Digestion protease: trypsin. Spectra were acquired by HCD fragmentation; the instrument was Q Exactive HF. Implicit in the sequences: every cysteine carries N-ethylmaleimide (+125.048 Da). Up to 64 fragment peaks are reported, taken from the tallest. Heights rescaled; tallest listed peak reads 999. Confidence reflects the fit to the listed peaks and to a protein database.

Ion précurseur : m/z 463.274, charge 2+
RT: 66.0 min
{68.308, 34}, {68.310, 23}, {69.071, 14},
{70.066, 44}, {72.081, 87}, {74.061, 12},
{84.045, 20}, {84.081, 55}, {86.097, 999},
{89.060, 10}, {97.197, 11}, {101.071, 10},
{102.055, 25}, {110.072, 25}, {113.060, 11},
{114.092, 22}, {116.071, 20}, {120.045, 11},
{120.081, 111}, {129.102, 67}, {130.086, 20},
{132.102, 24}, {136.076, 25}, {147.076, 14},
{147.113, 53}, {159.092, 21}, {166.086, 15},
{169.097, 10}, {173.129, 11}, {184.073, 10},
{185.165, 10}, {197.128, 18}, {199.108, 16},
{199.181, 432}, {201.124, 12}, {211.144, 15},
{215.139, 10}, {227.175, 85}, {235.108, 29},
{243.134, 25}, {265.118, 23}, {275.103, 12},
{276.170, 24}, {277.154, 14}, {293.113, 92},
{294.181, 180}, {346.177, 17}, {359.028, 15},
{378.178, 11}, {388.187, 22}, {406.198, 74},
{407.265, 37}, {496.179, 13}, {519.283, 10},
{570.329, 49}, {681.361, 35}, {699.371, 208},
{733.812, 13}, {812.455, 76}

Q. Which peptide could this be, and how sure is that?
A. LIEYIFK (0.99)

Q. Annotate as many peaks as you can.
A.
86.097	Imm-L/I
199.181	a2
699.371	y5
294.181	y2
120.081	Imm-F
293.113	int EY
227.175	b2
812.455	y6
406.198	int IEY
129.102	y1-H2O
84.081	Imm-K-NH3
147.113	y1
570.329	y4
407.265	y3
681.361	y5-H2O
102.055	Imm-E
243.134	int IE
136.076	Imm-Y
276.170	y2-H2O
265.118	int EY-CO
388.187	int IEY-H2O
84.045	Imm-E-H2O
130.086	y1-NH3
277.154	y2-NH3
275.103	int EY-H2O
519.283	b4
215.139	int IE-CO

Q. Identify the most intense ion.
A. The ion Imm-L/I gives the peak at m/z 86.097; it corresponds to the immonium ion of leucine or isoleucine.

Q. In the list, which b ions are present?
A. b2 and b4.

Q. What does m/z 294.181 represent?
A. The peak at m/z 294.181 is the ion y2, which here means the last 2 residues (FK), charge 1+.

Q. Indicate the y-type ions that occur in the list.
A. y1, y2, y3, y4, y5 and y6.